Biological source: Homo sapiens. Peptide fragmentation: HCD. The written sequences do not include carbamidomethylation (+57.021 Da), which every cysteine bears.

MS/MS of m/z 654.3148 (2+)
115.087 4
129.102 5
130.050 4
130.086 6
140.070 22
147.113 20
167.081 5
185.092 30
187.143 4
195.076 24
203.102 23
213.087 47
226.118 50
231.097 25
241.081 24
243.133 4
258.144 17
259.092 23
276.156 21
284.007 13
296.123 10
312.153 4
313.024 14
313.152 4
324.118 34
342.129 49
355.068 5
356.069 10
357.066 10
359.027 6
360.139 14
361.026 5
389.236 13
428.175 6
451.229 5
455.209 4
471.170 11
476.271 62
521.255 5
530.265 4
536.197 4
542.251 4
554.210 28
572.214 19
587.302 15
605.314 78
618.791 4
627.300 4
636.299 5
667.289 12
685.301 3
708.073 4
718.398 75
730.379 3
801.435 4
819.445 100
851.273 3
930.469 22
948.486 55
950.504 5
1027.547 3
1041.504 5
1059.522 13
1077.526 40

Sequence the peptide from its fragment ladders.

A precursor at m/z 654.3148 with charge 2+ means a neutral mass of 1306.615 Da.

y-ion ladder, read starting at the C-terminus, from H2O plus a proton (19.018):
y1 147.113: +128.095 = K
y2 276.156: +129.043 = E
y3 389.236: +113.080 = L/I
y4 476.271: +87.035 = S
y5 605.314: +129.043 = E
y6 718.398: +113.084 = L/I
y7 819.445: +101.047 = T
y8 948.486: +129.041 = E
y9 1077.526: +129.040 = E
The gap from the last y ion to the whole peptide (MH+) is 230.10, which corresponds to a gap that could be E + T, or M + V

b ions: N-terminus first, starting mass one proton (1.007):
b2 231.097: +230.090 = a gap that could be E + T, or M + V
b3 360.139: +129.042 = E

From these steps alone: <gap 230.090>EETLESLEK. L stands for leucine or isoleucine, which have the same mass.

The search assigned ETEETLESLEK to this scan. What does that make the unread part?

Gap 230.090 -> ET (230.090)
Calculated mass 1306.614 Da; observed 1306.615 Da.

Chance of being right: 99%
Peak annotations:
147.113 y1
276.156 y2
389.236 y3
476.271 y4
605.314 y5
718.398 y6
819.445 y7
948.486 y8
1077.526 y9
231.097 b2
360.139 b3
129.102 y1-H2O
130.086 y1-NH3
258.144 y2-H2O
587.302 y5-H2O
801.435 y7-H2O
930.469 y8-H2O
1059.522 y9-H2O
530.265 y9-H2O²⁺
213.087 b2-H2O
342.129 b3-H2O
471.170 b4-H2O
572.214 b5-H2O
685.301 b6-H2O
203.102 a2
241.081 internal-EE-H2O
243.133 internal-LE
259.092 internal-EE